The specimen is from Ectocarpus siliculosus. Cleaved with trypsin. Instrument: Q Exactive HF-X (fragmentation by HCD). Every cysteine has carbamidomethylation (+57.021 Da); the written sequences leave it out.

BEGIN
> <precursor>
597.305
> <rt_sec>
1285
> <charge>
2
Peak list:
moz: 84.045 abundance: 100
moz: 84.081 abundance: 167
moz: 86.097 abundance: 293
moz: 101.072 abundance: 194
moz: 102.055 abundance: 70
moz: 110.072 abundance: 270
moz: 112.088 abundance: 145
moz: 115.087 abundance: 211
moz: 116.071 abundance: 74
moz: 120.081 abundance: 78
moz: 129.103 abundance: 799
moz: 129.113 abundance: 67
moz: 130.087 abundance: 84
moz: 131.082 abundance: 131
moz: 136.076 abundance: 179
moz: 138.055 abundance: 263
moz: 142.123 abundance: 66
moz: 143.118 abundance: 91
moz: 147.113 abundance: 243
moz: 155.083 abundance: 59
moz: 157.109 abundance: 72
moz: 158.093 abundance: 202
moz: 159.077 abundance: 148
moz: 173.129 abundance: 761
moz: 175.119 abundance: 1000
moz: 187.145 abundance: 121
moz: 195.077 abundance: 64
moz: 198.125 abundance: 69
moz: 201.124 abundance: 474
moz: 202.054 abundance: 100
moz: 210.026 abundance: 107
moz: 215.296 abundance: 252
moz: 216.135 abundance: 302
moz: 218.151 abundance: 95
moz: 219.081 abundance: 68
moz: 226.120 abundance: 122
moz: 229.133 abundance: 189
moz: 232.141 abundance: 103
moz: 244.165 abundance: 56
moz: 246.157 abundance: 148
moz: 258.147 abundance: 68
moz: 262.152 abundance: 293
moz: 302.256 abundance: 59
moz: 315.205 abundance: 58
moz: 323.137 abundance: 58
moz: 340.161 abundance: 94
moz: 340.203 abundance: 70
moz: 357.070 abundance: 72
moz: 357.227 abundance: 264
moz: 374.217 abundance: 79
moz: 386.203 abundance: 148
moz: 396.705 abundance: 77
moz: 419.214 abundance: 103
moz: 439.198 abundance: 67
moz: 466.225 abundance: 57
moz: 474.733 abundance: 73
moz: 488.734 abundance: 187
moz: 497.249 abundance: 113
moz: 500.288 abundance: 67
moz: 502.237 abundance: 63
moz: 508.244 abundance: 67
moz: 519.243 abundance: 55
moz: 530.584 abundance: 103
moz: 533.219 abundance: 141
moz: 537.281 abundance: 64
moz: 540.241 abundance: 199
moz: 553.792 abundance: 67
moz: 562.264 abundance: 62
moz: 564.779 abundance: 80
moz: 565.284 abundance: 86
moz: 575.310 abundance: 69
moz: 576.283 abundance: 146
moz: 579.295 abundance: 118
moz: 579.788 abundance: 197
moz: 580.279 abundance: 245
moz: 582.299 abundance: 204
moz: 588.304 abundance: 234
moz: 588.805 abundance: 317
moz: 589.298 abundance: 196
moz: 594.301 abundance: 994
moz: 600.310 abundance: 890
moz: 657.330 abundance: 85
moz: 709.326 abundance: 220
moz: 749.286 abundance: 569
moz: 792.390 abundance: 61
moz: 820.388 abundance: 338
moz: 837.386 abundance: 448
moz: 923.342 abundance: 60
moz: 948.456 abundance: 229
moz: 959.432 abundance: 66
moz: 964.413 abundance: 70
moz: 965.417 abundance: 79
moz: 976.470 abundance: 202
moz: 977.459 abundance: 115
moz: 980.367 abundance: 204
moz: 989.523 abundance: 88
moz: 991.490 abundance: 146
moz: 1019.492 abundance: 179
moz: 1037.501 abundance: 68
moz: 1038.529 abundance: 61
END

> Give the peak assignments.
  175.119 y(1) +R
  246.157 y(2) +A
  374.217 y(3) +Q
  537.281 y(4) +Y
  594.301 y(5) +G
  709.326 y(6) +D
  837.386 y(7) +Q
  497.249 y(8) 2+ +R
  553.792 y(9) 2+ +L
  201.124 b(2) +SL
  357.227 b(3) +R
  600.310 b(5) +QD
  657.330 b(6) +G
  820.388 b(7) +Y
  948.456 b(8) +Q
  474.733 b(8) 2+
  1019.492 b(9) +A
  157.109 y(1)-H2O
  158.093 y(1)-NH3
  229.133 y(2)-NH3
  976.470 y(8)-NH3
  488.734 y(8)-NH3 2+
  340.203 b(3)-NH3
  582.299 b(5)-H2O
  466.225 b(8)-NH3 2+
  173.129 a(2)
  588.304 p-H2O 2+
  84.045 imm. Q-NH3
  86.097 imm. L/I
  101.072 imm. Q
  112.088 imm. R-NH3
  129.113 imm. R
  136.076 imm. Y
  588.805 p-H2O 2+ iso1

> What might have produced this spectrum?
SLRQDGYQAR (confident)

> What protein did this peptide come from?
RNA helicase (Esi_0104_0010, D7FGZ5), residues 390 to 399.

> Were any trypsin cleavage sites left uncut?
1; cleavage was missed after R3.

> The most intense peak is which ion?
m/z 175.119 represents y(1), namely the last residue (R), charge 1+.